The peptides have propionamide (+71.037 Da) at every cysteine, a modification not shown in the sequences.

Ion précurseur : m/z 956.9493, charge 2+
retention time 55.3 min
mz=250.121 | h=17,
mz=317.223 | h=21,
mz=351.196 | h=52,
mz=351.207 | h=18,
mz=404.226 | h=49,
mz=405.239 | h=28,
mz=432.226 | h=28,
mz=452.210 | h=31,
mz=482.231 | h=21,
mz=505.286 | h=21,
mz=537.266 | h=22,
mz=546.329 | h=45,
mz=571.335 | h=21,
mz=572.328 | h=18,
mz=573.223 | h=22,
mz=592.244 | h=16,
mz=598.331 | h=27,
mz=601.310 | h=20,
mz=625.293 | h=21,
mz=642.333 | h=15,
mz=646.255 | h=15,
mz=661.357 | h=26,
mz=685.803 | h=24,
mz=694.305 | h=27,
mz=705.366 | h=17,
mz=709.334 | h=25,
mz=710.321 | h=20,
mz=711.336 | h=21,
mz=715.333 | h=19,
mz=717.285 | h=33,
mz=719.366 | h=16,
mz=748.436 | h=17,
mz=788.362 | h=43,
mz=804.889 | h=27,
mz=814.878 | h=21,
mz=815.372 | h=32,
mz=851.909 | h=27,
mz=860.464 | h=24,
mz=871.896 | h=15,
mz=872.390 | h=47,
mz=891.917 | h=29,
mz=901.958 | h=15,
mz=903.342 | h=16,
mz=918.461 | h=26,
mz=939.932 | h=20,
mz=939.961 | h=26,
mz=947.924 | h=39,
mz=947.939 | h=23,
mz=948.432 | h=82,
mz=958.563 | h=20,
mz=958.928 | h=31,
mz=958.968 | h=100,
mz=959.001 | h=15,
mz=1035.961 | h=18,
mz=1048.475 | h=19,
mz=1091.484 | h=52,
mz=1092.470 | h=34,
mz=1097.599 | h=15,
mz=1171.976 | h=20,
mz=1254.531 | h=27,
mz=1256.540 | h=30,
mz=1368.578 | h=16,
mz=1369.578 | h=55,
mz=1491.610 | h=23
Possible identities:
1. IGNFLNYGSHTGDADGFK, 0.90
Modifications: none; Chemical formula: C85H121N23O28; Calculated monoisotopic mass: 1911.8751 Da; Error: +4.7 ppm; Intensity explained: 19%; Order not shown by the fragments: I1-G2, G8-D13, A14-D15, G16-K18
Annotated peaks: y3 (351.207), b4 (432.226), y5 (537.266), b6-NH3 (642.333), b14-H2O++ (715.333), y15++ (814.878), y16++ (871.896), p-H2O++ (947.939), p-NH3++ (948.432), y11 (1091.484), y12 (1254.531), y13 (1368.578)

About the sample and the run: Species sampled: Homo sapiens. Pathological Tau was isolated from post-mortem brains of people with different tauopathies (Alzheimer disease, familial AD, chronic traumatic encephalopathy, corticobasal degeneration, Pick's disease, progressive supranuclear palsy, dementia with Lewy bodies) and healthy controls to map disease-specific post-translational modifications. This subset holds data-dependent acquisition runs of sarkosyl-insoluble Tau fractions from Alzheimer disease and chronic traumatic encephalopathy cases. The sample: material: cerebral cortex; clinical group: chronic traumatic encephalopathy; extract: sarkosyl-insoluble fraction. The digestion used trypsin. The mass spectrometer was timsTOF Pro.